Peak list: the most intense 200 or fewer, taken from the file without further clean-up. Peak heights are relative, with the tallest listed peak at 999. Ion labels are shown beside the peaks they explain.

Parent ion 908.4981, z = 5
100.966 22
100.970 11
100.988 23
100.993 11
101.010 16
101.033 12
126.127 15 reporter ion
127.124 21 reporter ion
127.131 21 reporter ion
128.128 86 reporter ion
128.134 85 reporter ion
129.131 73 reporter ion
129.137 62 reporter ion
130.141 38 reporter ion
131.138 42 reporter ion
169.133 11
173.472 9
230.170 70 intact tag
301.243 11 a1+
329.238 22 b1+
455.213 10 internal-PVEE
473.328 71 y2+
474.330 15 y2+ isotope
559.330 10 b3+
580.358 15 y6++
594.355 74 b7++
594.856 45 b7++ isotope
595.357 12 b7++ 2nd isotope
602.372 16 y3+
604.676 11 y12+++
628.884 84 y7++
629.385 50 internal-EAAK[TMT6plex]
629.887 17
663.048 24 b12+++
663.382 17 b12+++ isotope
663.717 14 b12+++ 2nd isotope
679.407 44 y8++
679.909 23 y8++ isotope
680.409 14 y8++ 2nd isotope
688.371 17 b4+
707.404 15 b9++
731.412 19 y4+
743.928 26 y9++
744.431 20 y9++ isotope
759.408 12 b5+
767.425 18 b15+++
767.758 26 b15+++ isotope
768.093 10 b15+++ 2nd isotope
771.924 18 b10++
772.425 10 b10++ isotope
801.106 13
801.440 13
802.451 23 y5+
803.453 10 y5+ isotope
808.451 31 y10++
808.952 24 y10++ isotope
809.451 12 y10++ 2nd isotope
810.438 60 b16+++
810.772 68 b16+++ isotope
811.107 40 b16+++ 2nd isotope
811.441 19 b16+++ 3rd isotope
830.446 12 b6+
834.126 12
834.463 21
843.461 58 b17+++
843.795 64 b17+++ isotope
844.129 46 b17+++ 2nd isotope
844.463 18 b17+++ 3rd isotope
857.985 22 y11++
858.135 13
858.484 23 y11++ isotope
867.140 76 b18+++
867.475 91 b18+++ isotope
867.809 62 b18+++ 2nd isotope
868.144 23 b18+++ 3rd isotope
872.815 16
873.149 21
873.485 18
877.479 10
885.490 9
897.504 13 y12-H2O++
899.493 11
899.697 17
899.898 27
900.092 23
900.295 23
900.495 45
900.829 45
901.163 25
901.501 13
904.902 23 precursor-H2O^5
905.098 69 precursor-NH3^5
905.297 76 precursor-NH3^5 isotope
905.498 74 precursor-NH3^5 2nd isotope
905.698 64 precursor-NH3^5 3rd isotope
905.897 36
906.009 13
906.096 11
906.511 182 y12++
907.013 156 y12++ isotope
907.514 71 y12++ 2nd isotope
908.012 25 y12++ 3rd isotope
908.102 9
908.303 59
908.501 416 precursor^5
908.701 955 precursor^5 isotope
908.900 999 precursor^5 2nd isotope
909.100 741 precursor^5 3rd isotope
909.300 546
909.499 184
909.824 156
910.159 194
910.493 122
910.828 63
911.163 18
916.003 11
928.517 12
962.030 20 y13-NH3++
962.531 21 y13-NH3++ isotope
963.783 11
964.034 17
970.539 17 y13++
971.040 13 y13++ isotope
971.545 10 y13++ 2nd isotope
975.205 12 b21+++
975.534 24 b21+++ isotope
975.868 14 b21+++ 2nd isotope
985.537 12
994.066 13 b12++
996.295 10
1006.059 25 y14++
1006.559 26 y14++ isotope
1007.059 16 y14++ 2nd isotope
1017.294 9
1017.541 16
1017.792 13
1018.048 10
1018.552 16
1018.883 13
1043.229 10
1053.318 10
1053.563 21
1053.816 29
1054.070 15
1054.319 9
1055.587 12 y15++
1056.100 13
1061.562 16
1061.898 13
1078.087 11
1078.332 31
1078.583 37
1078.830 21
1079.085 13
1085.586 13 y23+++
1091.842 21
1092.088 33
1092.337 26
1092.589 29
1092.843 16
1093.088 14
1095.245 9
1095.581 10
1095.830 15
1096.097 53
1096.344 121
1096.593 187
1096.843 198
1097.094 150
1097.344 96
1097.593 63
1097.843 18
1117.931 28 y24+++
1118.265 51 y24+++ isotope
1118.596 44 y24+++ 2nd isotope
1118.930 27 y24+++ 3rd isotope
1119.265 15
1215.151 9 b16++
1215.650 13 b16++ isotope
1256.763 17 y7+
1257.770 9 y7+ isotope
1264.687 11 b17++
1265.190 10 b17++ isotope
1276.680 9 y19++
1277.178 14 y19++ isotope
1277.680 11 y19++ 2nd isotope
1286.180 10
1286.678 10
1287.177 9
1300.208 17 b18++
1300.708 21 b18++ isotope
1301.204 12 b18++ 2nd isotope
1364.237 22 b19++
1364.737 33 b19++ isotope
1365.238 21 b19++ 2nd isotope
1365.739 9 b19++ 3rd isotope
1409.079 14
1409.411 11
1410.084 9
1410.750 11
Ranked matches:
#1 [TMT6plex]-VTEEAAK[TMT6plex]PEESK[TMT6plex]PSEEVAQPVEETPK[TMT6plex]AEEPK[TMT6plex]	0.99
Modified residues: a TMT 6/10/11-plex tag on the N-terminus, a TMT 6/10/11-plex tag on K7, a TMT 6/10/11-plex tag on K12, a TMT 6/10/11-plex tag on K26 and a TMT 6/10/11-plex tag on K31
Calculated monoisotopic mass: 4537.4665 Da
Intensity explained: 65%
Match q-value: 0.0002
Observed mass: 4537.454 Da

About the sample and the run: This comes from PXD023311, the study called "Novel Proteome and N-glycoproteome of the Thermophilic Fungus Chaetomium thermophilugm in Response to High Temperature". Derived from Thermochaetoides thermophila. The sample: strain: CGMCC 3.17990; material: mycelium; medium: CCM medium; time: 3 days growth; temperature: 30, 50 and 55 °C mixed in one TMT set; fraction: 3. Protein digestion was performed with trypsin. Acquisition details: instrument Q Exactive Plus, fragmentation HCD.